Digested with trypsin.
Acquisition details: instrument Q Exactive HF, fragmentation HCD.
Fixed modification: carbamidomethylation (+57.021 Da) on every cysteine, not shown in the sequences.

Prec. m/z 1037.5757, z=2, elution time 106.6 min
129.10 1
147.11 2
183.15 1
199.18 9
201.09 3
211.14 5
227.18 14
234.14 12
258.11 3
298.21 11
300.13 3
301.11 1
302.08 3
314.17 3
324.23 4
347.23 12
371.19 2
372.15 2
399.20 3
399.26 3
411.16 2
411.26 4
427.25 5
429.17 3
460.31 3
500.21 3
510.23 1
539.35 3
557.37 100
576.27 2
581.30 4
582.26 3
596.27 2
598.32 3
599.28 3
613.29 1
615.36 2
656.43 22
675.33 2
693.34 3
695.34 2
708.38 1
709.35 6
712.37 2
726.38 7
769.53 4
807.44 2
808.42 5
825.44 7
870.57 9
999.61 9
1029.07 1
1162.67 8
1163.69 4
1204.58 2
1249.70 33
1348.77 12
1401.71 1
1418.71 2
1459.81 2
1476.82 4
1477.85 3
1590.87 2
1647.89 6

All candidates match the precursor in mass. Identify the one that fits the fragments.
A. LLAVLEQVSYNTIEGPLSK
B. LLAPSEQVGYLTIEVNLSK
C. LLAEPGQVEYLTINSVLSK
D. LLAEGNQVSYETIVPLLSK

D fits best.

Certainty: 0.99
Interpreted peaks: {"y1-H2O": 129.10, "y1": 147.11, "internal PL-CO": 183.15, "a2": 199.18, "internal AE": 201.09, "internal PL": 211.14, "b2": 227.18, "y2": 234.14, "internal AEG": 258.11, "b3": 298.21, "internal GNQ": 300.13, "internal EGN": 301.11, "internal LAE": 314.17, "internal PLL": 324.23, "y3": 347.23, "internal LAEG": 371.19, "internal AEGN": 372.15, "internal GNQV": 399.20, "a4": 399.26, "internal TIVP": 411.26, "b4": 427.25, "internal EGNQ": 429.17, "y4": 460.31, "y5-H2O": 539.35, "y5": 557.37, "b6-NH3": 581.30, "b6": 598.32, "y6": 656.43, "b7-NH3": 709.35, "b7": 726.38, "y7": 769.53, "b8-H2O": 807.44, "b8-NH3": 808.42, "b8": 825.44, "y8": 870.57, "y9": 999.61, "parent-NH3(2+)": 1029.07, "y10": 1162.67, "b11": 1204.58, "y11": 1249.70, "y12": 1348.77, "b13": 1418.71, "y13-NH3": 1459.81, "y13": 1476.82, "y14": 1590.87, "y15": 1647.89}